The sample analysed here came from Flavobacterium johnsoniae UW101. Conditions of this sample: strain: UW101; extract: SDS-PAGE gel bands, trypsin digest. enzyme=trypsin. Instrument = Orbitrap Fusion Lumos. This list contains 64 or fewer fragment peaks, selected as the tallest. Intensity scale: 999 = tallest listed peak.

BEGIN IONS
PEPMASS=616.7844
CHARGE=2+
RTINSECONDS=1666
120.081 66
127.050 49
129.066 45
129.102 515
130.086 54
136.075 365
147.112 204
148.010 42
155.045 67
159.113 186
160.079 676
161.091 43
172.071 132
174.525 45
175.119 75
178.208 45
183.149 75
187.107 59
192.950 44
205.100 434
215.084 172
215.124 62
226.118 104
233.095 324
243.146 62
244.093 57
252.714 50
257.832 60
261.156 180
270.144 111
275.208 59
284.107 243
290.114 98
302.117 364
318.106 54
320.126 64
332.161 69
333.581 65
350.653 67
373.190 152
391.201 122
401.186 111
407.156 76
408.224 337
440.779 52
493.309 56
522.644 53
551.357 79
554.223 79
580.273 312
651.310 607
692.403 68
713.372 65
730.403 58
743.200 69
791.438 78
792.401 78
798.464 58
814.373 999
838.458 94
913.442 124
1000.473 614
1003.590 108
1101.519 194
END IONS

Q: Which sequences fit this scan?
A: MTSVYAGDFNK, almost certain, 99%

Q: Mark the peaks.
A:
  120.081 imm. F
  129.066 internal AG
  129.102 y1-H2O
  130.086 y1-NH3
  136.075 imm. Y
  147.112 y1
  159.113 internal SV-CO
  187.107 internal SV
  205.100 a2
  215.084 b2-H2O
  233.095 b2
  243.146 y2-H2O
  244.093 internal AGD
  261.156 y2
  302.117 b3-H2O
  320.126 b3
  391.201 y3-NH3
  401.186 b4-H2O
  407.156 internal YAGD
  408.224 y3
  580.273 y5
  651.310 y6
  814.373 y7
  913.442 y8
  1000.473 y9
  1101.519 y10